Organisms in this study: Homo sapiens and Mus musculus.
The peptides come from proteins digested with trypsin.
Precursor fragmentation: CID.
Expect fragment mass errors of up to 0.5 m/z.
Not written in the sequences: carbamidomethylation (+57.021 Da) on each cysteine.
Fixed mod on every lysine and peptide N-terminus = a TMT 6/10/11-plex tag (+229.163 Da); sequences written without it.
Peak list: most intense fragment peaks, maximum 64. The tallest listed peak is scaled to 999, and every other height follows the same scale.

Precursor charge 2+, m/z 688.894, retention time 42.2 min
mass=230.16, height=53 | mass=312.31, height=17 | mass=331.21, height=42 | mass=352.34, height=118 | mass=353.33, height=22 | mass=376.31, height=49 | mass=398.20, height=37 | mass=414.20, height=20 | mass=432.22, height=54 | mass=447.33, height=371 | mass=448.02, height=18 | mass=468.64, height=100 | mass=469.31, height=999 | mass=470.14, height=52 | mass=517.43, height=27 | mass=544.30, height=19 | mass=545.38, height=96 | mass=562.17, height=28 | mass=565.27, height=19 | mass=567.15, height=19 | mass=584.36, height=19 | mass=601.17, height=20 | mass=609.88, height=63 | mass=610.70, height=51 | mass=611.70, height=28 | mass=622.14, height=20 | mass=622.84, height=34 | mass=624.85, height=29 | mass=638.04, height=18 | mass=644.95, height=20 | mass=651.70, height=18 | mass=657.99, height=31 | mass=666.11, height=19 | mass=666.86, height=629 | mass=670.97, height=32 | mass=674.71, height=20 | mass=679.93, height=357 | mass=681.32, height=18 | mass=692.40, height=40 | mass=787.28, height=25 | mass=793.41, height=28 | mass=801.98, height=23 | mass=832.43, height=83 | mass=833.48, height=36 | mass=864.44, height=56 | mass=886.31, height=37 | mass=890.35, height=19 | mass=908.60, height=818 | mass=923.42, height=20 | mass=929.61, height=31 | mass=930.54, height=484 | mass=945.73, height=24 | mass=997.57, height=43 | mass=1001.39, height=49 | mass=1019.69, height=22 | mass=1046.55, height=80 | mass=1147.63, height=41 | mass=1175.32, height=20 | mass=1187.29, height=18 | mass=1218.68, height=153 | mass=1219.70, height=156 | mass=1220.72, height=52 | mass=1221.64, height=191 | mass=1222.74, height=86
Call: TTIFTDAK plus a sodium ion in place of a proton (+21.982 Da), site not determined
Certainty: fairly high
Observed mass: 1375.773 Da
Peak annotations: 930.54 [b6], 447.33 [y2], 679.93 [prec-H2O²⁺], 545.38 [b3], 832.43 [y5], 1046.55 [y7], 432.22 [b2], 376.31 [y1], 1001.39 [b7], 331.21 [b1], 692.40 [b4], 833.48 [y5 isotope], 793.41 [b5], 517.43 [a3], 414.20 [b2-H2O], 584.36 [y3]